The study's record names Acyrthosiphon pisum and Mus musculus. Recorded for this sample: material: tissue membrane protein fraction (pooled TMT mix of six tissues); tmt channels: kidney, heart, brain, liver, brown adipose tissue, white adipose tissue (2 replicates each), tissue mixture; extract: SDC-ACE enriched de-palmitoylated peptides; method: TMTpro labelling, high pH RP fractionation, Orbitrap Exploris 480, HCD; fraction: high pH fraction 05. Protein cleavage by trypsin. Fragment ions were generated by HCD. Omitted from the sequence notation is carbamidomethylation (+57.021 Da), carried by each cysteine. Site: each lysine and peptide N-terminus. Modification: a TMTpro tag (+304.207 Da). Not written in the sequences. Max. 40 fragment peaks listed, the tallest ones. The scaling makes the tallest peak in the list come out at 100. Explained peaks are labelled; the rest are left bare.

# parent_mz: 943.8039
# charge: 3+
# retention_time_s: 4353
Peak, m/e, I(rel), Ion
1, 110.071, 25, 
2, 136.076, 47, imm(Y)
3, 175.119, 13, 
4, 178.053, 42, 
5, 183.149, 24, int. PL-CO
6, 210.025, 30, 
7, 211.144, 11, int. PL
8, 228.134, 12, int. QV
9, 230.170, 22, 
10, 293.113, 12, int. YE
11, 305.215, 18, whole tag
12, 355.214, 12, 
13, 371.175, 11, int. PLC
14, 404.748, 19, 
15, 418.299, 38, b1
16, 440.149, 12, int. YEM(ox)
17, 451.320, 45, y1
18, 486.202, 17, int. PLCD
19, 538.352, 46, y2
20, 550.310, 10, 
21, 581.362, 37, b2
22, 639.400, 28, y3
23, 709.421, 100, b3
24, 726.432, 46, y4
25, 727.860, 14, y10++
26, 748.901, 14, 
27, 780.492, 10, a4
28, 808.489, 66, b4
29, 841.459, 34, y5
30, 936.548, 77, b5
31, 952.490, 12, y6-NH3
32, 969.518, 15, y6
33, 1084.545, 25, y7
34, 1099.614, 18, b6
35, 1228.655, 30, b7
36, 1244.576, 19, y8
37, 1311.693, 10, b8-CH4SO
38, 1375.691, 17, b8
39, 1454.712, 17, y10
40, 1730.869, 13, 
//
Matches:
#1 LYQVQYEM(ox)PLCDQDSTSK (99%)
Modified residues: oxidation on M8
Chemical formula: C110[13C]14H195N25[15N]4O41S2
Calculated monoisotopic mass: 2828.3858 Da
Mass error: +1.4 ppm
Bond coverage: 16 of 17
Observed mass: 2828.390 Da
Order taken from the database: P9-L10